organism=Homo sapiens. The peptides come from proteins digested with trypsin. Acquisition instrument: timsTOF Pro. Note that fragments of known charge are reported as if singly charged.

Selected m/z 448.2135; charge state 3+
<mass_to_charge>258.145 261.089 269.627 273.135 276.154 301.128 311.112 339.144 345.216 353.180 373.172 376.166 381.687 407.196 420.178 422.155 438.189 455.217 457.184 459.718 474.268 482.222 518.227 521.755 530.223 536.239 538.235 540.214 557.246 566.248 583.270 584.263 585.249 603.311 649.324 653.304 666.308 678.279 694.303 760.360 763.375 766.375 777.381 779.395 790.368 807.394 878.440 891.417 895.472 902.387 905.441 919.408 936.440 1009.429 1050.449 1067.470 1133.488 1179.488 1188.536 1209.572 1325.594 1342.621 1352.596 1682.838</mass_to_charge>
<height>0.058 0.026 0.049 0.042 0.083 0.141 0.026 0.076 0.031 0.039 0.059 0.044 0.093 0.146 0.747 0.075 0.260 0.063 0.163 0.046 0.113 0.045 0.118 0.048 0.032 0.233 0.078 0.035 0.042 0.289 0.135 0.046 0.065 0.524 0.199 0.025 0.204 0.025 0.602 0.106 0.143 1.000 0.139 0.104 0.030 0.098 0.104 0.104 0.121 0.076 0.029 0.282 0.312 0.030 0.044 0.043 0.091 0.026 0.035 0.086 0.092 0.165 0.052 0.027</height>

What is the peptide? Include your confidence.
1) HYHQQIEMEK [very high, 99%]

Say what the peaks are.
420.178 (b3-H2O) | 694.303 (b5) | 936.440 (b7) | 566.248 (b4) | 919.408 (b7-NH3) | 438.189 (b3) | 536.239 (y4) | 666.308 (a5) | 649.324 (y5) | 1342.621 (precursor) | 407.196 (y3) | 301.128 (b2) | 777.381 (y6) | 518.227 (y4-H2O) | 760.360 (y6-NH3) | 779.395 (a6) | 807.394 (b6) | 276.154 (y2) | 339.144 (b5-NH3++) | 258.145 (y2-H2O) | 521.755 (y8++) | 459.718 (b7-H2O++) | 1050.449 (b8-NH3) | 1067.470 (b8) | 557.246 (internal-YHQQ) | 273.135 (a2) | 1188.536 (y9-NH3) | 790.368 (b6-NH3) | 905.441 (y7) | 261.089 (internal-EM) | 1179.488 (b9-NH3)

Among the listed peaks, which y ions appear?
y2, y3, y4, y5, y6, y7 and y8.